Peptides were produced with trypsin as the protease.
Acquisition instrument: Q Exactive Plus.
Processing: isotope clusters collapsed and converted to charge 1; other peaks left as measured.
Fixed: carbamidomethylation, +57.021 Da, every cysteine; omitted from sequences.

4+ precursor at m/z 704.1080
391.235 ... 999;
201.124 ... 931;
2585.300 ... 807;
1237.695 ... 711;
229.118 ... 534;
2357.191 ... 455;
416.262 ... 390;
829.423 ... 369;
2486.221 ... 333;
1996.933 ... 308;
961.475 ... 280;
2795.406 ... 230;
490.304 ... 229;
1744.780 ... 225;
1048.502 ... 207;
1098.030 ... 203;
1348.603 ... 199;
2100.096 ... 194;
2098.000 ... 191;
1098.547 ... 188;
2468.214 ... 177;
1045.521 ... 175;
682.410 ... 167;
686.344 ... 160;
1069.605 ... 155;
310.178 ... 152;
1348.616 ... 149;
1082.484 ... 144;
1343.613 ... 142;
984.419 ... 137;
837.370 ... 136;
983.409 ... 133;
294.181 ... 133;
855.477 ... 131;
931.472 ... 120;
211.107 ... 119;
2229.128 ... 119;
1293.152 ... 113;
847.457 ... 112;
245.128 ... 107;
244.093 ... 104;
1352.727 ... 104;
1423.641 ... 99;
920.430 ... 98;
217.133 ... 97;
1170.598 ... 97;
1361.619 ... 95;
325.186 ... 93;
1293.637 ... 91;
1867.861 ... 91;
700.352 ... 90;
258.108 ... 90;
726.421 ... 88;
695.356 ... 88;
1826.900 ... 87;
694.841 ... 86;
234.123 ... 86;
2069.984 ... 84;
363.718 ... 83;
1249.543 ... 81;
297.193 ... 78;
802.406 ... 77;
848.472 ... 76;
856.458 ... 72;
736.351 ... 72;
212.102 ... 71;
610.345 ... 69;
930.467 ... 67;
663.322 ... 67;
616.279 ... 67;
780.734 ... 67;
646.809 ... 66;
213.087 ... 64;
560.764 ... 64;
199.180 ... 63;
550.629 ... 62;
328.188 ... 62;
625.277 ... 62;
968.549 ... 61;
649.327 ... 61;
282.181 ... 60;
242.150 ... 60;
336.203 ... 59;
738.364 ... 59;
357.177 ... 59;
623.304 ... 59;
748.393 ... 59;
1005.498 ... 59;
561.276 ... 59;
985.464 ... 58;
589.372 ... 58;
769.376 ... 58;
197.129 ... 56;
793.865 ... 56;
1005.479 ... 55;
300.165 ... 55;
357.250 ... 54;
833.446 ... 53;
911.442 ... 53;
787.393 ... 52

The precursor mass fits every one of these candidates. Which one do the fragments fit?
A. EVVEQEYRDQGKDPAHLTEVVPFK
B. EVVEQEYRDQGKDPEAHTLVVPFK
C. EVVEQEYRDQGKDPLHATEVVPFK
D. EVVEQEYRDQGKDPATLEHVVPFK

(D)
Matched b and y ion counts: 19 for A, 16 for B, 17 for C and 21 for D.

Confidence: almost certain
What each peak is: 197.129 (int. VP) | 201.124 (a2) | 211.107 (b2-H2O) | 213.087 (int. DP) | 217.133 (int. PF-CO) | 229.118 (b2) | 244.093 (int. DQ) | 245.128 (int. PF) | 258.108 (int. EQ) | 294.181 (y2) | 310.178 (b3-H2O) | 328.188 (b3) | 336.203 (int. HVV) | 357.177 (int. VEQ) | 363.718 (y6^2) | 391.235 (y3) | 490.304 (y4) | 589.372 (y5) | 610.345 (y11-H2O^2) | 649.327 (int. PATLEH) | 726.421 (y6) | 829.423 (y21^3) | 833.446 (y15^2) | 855.477 (y7) | 968.549 (y8) | 1069.605 (y9) | 1170.598 (y20-NH3^2) | 1237.695 (y11) | 1293.152 (y22^2) | 1352.727 (y12) | 2069.984 (b18-H2O) | 2100.096 (y18) | 2229.128 (y19) | 2357.191 (y20) | 2468.214 (y21-H2O) | 2486.221 (y21) | 2585.300 (y22)